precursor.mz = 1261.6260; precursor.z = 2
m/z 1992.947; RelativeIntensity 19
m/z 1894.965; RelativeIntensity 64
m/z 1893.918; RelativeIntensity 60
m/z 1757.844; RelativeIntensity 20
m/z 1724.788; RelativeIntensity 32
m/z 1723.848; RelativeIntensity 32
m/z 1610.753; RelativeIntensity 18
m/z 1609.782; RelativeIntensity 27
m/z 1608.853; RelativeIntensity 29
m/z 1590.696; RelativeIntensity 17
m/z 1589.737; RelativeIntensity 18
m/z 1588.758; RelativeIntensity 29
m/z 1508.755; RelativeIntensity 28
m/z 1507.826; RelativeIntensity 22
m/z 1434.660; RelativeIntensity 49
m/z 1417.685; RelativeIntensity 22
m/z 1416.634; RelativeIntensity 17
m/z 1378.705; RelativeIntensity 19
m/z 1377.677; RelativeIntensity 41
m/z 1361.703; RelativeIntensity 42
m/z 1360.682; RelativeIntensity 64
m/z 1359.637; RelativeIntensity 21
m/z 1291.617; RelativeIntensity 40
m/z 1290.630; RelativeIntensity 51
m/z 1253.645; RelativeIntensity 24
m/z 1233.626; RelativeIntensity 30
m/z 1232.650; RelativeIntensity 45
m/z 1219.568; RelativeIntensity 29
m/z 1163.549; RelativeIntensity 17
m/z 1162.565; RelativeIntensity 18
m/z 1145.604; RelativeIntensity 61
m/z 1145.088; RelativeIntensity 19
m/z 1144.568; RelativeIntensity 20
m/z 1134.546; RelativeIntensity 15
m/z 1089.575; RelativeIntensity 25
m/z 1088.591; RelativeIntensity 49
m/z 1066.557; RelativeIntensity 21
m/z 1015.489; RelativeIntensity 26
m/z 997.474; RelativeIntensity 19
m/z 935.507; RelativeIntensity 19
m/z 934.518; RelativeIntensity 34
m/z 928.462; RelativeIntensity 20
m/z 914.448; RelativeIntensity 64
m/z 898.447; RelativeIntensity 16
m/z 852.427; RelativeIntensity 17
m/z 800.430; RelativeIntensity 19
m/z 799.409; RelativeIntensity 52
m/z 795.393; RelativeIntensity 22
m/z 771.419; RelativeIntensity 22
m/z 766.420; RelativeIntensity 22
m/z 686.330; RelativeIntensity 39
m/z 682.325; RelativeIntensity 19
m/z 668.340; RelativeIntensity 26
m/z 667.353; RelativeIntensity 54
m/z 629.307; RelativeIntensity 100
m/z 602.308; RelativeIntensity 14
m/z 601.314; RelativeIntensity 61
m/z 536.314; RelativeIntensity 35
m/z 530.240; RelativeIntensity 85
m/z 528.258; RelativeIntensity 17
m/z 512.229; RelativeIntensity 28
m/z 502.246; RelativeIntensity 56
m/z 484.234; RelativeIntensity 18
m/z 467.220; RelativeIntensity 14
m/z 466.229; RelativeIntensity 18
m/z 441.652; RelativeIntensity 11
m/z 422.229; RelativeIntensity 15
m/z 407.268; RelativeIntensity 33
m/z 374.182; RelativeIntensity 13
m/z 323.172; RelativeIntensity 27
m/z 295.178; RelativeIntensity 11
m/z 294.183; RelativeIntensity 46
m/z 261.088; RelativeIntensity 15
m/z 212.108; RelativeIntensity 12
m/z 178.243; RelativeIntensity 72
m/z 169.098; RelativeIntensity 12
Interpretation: unidentified
Measured neutral mass: 2521.237 Da

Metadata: The material is from Pyropia haitanensis. Freeze-dried thalli lysed in SDT buffer, acetone-precipitated, trypsin-digested, desalted; peptides fractionated and analysed by nano-LC (Easy-nLC 1200, PepMap C18) MS/MS on an Orbitrap Fusion Lumos; label-free quantification. Experimental condition: material: thalli; treatment: hydrated (control). The digestion used trypsin. Spectra from Orbitrap Fusion Lumos, fragmentation method HCD.